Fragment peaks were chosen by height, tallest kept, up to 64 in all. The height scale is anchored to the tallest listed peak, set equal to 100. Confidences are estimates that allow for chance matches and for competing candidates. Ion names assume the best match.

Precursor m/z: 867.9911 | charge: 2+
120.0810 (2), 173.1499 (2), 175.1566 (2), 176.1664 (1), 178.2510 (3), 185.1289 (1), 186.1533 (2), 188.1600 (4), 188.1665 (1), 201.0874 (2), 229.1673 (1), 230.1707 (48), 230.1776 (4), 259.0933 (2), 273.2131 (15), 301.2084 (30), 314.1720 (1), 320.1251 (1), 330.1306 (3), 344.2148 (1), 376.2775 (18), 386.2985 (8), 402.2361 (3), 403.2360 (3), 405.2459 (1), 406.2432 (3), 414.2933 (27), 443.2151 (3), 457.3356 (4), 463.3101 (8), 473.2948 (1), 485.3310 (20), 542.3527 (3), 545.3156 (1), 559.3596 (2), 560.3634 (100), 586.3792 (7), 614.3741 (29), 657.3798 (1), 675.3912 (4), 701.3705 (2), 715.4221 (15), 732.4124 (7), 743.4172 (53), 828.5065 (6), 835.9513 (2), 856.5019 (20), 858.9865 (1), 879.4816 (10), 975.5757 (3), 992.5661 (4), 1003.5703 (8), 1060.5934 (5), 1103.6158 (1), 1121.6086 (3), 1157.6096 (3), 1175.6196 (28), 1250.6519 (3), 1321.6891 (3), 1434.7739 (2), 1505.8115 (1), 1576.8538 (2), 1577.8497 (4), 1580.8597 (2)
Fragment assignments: y1 +K(tmt) (376.2775), y2 +S (463.3101), y3 +P (560.3634), y4 +D (675.3912), y5 +G (732.4124), y6 +F (879.4816), y7 +I (992.5661), y8 +E (1121.6086), y9 +E (1250.6519), y10 +A (1321.6891), y11 +L (1434.7739), b1 +(tmt)-A (301.2084), b2 +L (414.2933), b3 +A (485.3310), b4 +E (614.3741), b5 +E (743.4172), b6 +I (856.5019), b7 +F (1003.5703), b8 +G (1060.5934), b9 +D (1175.6196), y3-H2O (542.3527), y4-H2O (657.3798), b9-H2O (1157.6096), a1 (273.2131), a2 (386.2985), a3 (457.3356), a4 (586.3792), a5 (715.4221), a6 (828.5065), a7 (975.5757), parent-H2O++ (858.9865), internal LA (185.1289), internal AE (201.0874), internal EE (259.0933), internal LAE (314.1720), internal FGD (320.1251), internal AEE (330.1306), internal LAEE (443.2151), imm(F) (120.0810), tag ion (230.1707)
Peptide call: (tmt)-ALAEEIFGDPSK(tmt) (confidence 99%)
Mods: a TMT 6/10/11-plex tag on the N-terminus and a TMT 6/10/11-plex tag on K12; Formula: C73[13C]8H129N15[15N]2O24; Error: +4.1 ppm; Explained intensity: 91%; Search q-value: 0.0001; Source protein: Extracellular solute-binding protein family 3 (Dhaf_1043, B8FZM9); Neutral mass: 1733.968 Da; Order not shown by the fragments: none

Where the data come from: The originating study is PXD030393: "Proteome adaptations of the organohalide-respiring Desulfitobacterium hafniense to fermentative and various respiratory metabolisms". Origin (species): Desulfitobacterium hafniense DCB-2. The protease used was trypsin. These are HCD spectra acquired on Orbitrap Fusion Lumos.